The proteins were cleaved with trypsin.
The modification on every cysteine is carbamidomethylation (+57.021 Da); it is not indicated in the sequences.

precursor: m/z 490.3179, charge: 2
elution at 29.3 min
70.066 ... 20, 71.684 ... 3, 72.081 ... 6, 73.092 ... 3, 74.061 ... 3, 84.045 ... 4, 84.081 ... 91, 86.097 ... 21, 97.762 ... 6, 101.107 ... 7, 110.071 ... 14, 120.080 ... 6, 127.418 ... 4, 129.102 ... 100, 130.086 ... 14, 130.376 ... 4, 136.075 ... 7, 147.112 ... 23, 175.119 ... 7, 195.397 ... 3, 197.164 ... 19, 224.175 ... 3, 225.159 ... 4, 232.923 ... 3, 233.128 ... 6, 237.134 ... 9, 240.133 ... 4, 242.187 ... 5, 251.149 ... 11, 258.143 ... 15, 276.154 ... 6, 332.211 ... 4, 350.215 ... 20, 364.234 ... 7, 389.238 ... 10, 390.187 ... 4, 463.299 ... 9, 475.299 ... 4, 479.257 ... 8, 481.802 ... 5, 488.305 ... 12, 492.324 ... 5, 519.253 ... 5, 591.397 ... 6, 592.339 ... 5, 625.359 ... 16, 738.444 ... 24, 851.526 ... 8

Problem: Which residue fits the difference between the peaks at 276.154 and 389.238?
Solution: Here the gap is 113.084, a match for leucine or isoleucine (L/I) with its residue mass of 113.084.

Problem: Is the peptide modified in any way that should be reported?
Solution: None.

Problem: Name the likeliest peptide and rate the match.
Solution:
- KIIHVLEK: 0.99

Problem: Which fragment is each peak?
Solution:
ion	m/z
y1-H2O	129.102
imm(K-NH3)	84.081
y6	738.444
y1	147.112
imm(L/I)	86.097
int. IHV	350.215
y5	625.359
y2-H2O	258.143
y1-NH3	130.086
imm(H)	110.071
y4	488.305
y3	389.238
int. IIHV	463.299
int. HVLE	479.257
y7	851.526
a1	101.107
int. IIH	364.234
y2	276.154
imm(V)	72.081
b5	591.397
b2	242.187
parent-NH3^2	481.802
b4	492.324
b4-NH3	475.299
b2-NH3	225.159
imm(E-H2O)	84.045
b2-H2O	224.175

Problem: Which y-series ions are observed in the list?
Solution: y1, y2, y3, y4, y5, y6 and y7.

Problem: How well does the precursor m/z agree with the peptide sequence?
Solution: That is an error of -1.4 ppm, since the calculated m/z is 490.3186.

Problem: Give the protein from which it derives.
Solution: BAG family molecular chaperone regulator 4 (BAG4, O95429), residues 382 to 389.